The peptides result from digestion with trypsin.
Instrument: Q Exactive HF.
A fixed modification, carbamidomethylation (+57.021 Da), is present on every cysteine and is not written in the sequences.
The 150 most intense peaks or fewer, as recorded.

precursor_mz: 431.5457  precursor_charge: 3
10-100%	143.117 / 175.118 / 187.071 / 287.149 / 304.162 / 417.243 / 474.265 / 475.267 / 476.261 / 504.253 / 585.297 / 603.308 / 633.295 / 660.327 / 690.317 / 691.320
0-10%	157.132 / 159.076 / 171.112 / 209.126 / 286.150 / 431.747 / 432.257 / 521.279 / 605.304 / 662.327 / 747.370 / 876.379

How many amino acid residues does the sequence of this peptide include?
Length: 11 residues.

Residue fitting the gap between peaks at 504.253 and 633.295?
The residue mass of glutamine (Q) with deamidation is 129.043, which matches the gap of 129.042.

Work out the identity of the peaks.
| m/z | ion |
|---|---|
| 175.118 | y1 |
| 304.162 | y2 |
| 417.243 | y3 |
| 209.126 | y3^2+ |
| 474.265 | y4 |
| 603.308 | y5 |
| 660.327 | y6 |
| 504.253 | b4 |
| 633.295 | b5 |
| 690.317 | b6 |
| 876.379 | b8 |
| 286.150 | y2-18 |
| 585.297 | y5-18 |
| 287.149 | b2-17 |
| 476.261 | a4 |
| 605.304 | a5 |
| 662.327 | a6 |
| 143.117 | int GL-28 |
| 159.076 | int Q(+0.98)G-28 |
| 171.112 | int GL |
| 187.071 | int Q(+0.98)G |
| 475.267 | y4 M+1 |
| 691.320 | b6 M+1 |

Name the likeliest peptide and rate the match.
FRAEQ(+0.98)GEGLER
Match confidence: high, 99%
Lower-ranked matches: n/a